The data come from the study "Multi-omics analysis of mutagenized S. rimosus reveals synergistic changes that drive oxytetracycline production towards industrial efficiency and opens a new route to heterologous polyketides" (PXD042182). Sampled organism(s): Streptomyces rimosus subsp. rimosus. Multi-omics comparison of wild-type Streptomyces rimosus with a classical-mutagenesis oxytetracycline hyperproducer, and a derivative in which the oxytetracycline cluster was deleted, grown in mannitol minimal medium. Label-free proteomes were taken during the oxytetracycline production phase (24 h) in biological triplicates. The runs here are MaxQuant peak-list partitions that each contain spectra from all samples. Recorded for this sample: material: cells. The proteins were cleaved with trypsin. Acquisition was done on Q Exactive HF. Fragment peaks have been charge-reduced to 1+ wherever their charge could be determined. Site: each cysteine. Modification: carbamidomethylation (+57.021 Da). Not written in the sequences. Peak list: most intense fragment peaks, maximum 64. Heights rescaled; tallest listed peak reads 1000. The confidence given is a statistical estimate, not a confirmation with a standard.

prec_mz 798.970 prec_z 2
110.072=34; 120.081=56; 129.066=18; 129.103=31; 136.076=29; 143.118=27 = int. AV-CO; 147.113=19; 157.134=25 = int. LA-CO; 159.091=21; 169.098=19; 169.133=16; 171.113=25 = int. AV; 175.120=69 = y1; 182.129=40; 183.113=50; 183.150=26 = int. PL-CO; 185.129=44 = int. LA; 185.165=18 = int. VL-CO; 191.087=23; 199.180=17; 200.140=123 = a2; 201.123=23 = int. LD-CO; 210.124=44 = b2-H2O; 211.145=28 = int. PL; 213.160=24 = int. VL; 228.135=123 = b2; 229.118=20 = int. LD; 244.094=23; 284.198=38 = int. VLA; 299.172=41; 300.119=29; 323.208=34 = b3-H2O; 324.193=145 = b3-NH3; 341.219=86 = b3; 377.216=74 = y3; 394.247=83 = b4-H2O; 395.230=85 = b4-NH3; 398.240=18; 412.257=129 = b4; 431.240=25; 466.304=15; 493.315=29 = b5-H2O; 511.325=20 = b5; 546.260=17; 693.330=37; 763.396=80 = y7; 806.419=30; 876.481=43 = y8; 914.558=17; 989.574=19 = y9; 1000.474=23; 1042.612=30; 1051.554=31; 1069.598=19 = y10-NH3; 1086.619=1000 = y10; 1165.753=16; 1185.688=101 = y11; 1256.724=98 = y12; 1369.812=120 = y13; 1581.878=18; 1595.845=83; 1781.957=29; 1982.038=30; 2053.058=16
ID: QVLAVPLIGTLDTTR 0.99
Modifications: none | Calculated monoisotopic mass: 1595.9247 Da | Intensity explained: 76% | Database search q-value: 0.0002 | Protein: RsbT co-antagonist protein RsbRA (rsbRA, A0ABY3ZD38) | Species: Streptomyces rimosus